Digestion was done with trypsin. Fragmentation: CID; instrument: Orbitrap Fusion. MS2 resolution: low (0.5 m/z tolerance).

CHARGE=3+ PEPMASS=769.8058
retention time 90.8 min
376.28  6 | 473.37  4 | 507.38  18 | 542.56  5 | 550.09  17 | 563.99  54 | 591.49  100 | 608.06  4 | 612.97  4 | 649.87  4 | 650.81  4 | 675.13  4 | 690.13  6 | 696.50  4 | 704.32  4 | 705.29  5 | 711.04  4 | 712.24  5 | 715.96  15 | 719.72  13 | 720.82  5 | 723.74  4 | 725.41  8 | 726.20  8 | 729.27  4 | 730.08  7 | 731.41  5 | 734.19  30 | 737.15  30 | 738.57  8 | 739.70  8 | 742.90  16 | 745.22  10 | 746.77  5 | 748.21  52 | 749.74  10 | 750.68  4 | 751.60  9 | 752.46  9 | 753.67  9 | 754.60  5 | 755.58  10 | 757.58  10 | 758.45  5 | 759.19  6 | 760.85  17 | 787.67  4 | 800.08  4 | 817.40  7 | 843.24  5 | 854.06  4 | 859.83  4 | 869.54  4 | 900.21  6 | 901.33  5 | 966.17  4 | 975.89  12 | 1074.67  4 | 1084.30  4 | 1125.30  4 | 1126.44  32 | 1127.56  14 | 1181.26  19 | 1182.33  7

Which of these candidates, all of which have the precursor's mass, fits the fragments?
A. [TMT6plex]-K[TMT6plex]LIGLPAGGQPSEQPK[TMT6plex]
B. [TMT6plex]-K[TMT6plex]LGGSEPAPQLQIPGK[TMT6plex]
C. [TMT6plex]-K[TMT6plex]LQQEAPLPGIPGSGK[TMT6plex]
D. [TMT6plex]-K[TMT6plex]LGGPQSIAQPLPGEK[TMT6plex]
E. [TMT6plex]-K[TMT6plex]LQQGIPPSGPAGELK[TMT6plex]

[TMT6plex]-K[TMT6plex]LQQGIPPSGPAGELK[TMT6plex], candidate E. The number of matched b and y ions is 9 for A, 8 for B, 5 for C, 9 for D and 15 for E.

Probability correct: 95%
Fragment annotation: 376.28 -> y1, 591.49 -> y10^2, 507.38 -> b5^2, 1126.44 -> b6, 563.99 -> b6^2, 1127.56 -> b6 13C